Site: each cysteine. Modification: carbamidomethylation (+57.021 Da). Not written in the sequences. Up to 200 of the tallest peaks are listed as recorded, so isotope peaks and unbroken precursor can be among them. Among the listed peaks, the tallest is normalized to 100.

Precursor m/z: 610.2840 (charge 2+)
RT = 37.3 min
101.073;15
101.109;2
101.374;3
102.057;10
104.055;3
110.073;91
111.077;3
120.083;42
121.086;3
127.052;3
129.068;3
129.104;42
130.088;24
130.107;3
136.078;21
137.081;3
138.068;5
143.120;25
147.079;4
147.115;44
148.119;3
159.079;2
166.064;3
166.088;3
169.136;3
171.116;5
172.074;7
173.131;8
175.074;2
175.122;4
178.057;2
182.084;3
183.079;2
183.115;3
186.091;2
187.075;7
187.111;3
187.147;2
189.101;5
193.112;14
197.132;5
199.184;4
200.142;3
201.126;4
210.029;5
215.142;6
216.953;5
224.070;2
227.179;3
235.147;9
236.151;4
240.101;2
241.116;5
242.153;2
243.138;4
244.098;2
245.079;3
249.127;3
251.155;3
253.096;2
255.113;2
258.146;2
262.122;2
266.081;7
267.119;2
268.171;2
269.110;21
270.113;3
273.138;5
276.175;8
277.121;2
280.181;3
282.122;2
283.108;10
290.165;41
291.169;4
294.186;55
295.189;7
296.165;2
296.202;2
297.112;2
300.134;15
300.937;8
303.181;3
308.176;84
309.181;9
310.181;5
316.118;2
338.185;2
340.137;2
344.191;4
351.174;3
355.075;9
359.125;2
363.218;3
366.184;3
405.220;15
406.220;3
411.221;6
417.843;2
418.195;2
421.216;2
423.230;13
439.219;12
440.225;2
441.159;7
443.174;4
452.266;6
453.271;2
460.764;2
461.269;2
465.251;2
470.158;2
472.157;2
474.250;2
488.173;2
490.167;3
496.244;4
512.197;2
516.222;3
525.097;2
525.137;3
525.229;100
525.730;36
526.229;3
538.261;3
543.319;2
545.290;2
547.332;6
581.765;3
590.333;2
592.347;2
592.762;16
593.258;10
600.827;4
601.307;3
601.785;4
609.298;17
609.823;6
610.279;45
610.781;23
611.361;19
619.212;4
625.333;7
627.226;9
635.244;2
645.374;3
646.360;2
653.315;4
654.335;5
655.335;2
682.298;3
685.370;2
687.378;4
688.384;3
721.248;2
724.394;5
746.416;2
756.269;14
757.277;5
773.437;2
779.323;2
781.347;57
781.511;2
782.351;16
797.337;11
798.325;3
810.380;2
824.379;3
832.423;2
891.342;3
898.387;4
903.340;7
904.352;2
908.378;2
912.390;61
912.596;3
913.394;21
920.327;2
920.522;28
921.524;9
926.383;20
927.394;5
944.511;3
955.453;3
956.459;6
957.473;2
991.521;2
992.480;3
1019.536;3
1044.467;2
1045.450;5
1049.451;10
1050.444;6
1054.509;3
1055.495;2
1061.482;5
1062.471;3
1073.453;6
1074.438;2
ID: GIHMGDADEFK (very high, 99%)
Mods: none; Monoisotopic mass: 1218.5339 Da; Bonds covered: 8 of 10; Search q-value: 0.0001; Source protein: Ribonuclease R (rnr, A0A1D2JW07); Taxon: Brochothrix thermosphacta
Peak identities:
101.109	immonium K
102.057	immonium E
104.055	immonium M
110.073	immonium H
111.077	immonium H iso1
120.083	immonium F
121.086	immonium F iso1
129.104	y1-H2O
130.088	y1-NH3
130.107	y1-H2O iso1
143.120	a2
147.115	y1
148.119	y1 iso1
159.079	internal-DA-CO
171.116	b2
187.075	internal-DA
241.116	internal-HM-CO
244.098	internal-GDA
245.079	internal-DE
249.127	internal-EF-CO
251.155	internal-IH
269.110	internal-HM
270.113	internal-HM iso1
276.175	y2-H2O
277.121	internal-EF
280.181	a3
290.165	b3-H2O
291.169	b3-H2O iso1
294.186	y2
295.189	y2 iso1
308.176	b3
309.181	b3 iso1
316.118	internal-ADE
359.125	internal-GDAD
405.220	y3-H2O
406.220	y3-H2O iso1
411.221	a4
423.230	y3
439.219	b4
440.225	b4 iso1
441.159	internal-HMGD
496.244	b5
516.222	y9-H2O^2
525.229	y9^2
525.730	y9^2 iso1
526.229	y9^2 iso2
538.261	y4
610.279	prec^2
610.781	prec^2 iso1
779.323	b8-H2O
781.347	y7
782.351	y7 iso1
797.337	b8
898.387	a9
908.378	b9-H2O
912.390	y8
913.394	y8 iso1
926.383	b9
927.394	b9 iso1
1045.450	a10
1049.451	y9
1073.453	b10

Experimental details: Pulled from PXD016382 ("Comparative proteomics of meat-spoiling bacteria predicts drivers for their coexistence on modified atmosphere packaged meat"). Recorded for this sample: material: bacterial cells; medium: meat simulation medium; time: exponential growth phase. Protease used: trypsin. Spectra were recorded on Q Exactive HF-X using HCD fragmentation.